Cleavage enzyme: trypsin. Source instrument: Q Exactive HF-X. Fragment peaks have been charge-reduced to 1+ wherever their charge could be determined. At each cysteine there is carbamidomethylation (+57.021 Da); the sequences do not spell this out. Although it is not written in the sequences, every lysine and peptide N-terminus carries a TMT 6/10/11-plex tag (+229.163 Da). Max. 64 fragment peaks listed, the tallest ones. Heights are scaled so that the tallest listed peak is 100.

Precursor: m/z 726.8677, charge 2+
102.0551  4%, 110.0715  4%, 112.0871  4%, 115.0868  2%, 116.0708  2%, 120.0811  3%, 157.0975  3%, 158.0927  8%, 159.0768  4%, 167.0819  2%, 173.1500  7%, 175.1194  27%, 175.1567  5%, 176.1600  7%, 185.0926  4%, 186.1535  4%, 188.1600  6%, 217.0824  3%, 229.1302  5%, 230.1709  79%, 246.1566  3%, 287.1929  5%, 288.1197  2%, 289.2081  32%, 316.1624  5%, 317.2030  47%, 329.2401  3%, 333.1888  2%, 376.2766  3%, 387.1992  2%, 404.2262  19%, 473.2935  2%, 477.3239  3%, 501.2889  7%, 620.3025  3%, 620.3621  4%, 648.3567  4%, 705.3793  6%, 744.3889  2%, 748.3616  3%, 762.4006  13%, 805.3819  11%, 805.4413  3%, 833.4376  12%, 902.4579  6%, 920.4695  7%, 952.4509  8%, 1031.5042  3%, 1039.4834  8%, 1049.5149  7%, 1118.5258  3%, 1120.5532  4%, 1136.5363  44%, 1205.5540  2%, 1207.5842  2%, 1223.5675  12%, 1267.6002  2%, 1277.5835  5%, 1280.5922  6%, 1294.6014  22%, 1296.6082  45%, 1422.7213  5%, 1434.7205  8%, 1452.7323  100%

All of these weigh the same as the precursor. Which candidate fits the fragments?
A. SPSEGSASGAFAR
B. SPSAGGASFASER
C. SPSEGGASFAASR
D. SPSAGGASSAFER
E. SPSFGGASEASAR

E, peptide SPSFGGASEASAR. The b and y ions that match come to 8 for A, 6 for B, 11 for C, 6 for D and 20 for E.

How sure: 0.99
Peak annotations: Imm-E at 102.06 | Imm-R-NH3 at 112.09 | Imm-F at 120.08 | int(PS-CO) at 157.10 | y1-NH3 at 158.09 | int(AS) at 159.08 | int(PS-H2O) at 167.08 | y1 at 175.12 | int(PS) at 185.09 | int(SE) at 217.08 | y2-NH3 at 229.13 | whole tag at 230.17 | y2 at 246.16 | int(ASE) at 288.12 | a1 at 289.21 | y3-NH3 at 316.16 | b1 at 317.20 | y3 at 333.19 | y4-NH3 at 387.20 | y4 at 404.23 | a3 at 473.29 | b3 at 501.29 | y6 at 620.30 | a4 at 620.36 | b4 at 648.36 | b5 at 705.38 | b6-H2O at 744.39 | y8 at 748.36 | b6 at 762.40 | y9 at 805.38 | a7 at 805.44 | b7 at 833.44 | b8-H2O at 902.46 | b8 at 920.47 | y10 at 952.45 | b9-H2O at 1031.50 | y11 at 1039.48 | b9 at 1049.51 | y12-H2O at 1118.53 | b10 at 1120.55 | y12 at 1136.54 | b11 at 1207.58 | prec at 1452.73